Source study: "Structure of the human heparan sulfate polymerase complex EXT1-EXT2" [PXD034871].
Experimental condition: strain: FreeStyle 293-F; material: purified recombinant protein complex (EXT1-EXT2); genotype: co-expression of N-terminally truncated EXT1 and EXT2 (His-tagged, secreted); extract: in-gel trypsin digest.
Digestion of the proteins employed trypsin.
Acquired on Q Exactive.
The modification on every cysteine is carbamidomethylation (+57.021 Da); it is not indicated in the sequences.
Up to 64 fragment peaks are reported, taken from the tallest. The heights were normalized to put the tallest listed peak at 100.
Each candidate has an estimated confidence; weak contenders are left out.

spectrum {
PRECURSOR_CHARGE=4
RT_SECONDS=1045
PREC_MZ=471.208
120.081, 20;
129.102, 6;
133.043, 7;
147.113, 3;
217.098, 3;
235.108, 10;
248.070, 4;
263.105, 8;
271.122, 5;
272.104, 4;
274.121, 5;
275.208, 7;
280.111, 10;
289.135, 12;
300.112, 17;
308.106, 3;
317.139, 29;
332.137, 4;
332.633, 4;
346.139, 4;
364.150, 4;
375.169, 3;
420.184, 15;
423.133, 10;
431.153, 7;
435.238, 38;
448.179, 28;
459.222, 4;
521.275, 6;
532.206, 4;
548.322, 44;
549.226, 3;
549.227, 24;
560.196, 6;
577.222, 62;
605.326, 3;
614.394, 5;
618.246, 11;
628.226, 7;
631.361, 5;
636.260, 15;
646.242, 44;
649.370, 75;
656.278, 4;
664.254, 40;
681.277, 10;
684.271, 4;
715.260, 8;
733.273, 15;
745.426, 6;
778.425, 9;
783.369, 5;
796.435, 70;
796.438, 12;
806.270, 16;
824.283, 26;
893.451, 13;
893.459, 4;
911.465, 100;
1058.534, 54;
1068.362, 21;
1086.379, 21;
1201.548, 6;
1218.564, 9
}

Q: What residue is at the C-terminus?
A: Lysine [K].

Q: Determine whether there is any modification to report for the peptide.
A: Nope.

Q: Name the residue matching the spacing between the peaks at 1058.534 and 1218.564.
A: The distance between the peaks is 160.030, which fits the residue mass of cysteine (C) with carbamidomethylation, 160.031.

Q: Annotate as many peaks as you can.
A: [(147.11, "y1 +K"), (275.21, "y2 +K"), (435.24, "y3 +C"), (548.32, "y4 +L"), (649.37, "y5 +T"), (796.44, "y6 +F"), (911.47, "y7 +D"), (1058.53, "y8 +F"), (1218.56, "y9 +C"), (317.14, "b2 +CR"), (448.18, "b3 +M"), (577.22, "b4 +E"), (664.25, "b5 +S"), (332.63, "b5++"), (824.28, "b6 +C"), (1086.38, "b8 +FD"), (129.10, "y1-H2O"), (631.36, "y5-H2O"), (778.43, "y6-H2O"), (893.45, "y7-H2O"), (1201.55, "y9-NH3"), (300.11, "b2-NH3"), (431.15, "b3-NH3"), (560.20, "b4-NH3"), (280.11, "b4-H2O++"), (646.24, "b5-H2O"), (806.27, "b6-H2O"), (1068.36, "b8-H2O"), (133.04, "a1"), (420.18, "a3"), (549.23, "a4"), (636.26, "a5"), (235.11, "internal FD-CO"), (248.07, "internal SC"), (263.11, "internal FD"), (274.12, "internal LC"), (289.14, "internal CK"), (308.11, "internal CF"), (346.14, "internal DFT-H2O"), (364.15, "internal DFT"), (375.17, "internal TLC"), (423.13, "internal CFD"), (120.08, "imm(F)")]

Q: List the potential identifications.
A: CRMESCFDFTLCKK (confidence 99%)